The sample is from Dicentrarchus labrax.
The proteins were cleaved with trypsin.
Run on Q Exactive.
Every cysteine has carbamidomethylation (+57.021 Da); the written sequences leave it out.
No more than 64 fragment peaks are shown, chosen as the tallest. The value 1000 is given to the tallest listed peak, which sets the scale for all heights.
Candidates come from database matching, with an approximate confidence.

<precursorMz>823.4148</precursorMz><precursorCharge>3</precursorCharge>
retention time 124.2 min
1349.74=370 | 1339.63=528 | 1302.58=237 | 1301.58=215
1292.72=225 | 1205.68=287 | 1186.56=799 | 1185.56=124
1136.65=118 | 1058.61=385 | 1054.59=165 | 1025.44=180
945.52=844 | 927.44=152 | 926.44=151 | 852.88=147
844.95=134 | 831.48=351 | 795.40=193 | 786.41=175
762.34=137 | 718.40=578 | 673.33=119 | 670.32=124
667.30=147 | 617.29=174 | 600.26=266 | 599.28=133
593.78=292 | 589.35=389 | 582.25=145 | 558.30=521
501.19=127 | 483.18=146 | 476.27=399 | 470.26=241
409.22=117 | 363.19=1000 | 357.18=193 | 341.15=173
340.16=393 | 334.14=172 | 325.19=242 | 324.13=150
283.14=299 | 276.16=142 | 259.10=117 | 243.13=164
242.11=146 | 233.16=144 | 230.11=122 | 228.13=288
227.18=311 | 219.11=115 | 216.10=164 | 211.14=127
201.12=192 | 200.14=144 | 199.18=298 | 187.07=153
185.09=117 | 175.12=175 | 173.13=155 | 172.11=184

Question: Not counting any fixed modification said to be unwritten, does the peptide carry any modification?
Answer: Nope.

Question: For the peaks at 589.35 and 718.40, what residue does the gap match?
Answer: The spacing of 129.05 matches glutamate (E), whose residue mass is 129.04.

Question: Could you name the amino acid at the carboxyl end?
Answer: It is lysine (K).

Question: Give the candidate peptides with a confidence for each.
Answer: GTTSGNVYGPGQGSFLNIELISEK
Assignment confidence: 99%

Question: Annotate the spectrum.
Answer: 276.16 y2, 363.19 y3, 476.27 y4, 589.35 y5, 718.40 y6, 831.48 y7, 945.52 y8, 1058.61 y9, 1205.68 y10, 1292.72 y11, 1349.74 y12, 844.95 y16^2, 617.29 b7, 242.11 b3-H2O, 501.19 b6-NH3, 599.28 b7-H2O, 600.26 b7-NH3, 762.34 b8-H2O, 259.10 int(SGN), 283.14 int(PGQ), 340.16 int(GPGQ), 357.18 int(NIE), 470.26 int(LNIE)

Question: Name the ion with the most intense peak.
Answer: The peak at m/z 363.19 belongs to y3, i.e. the last 3 residues (SEK), charge 1+.

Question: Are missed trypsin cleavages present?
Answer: The peptide contains none.

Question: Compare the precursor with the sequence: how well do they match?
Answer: Calculation gives m/z 823.4150, hence an error of -0.2 ppm.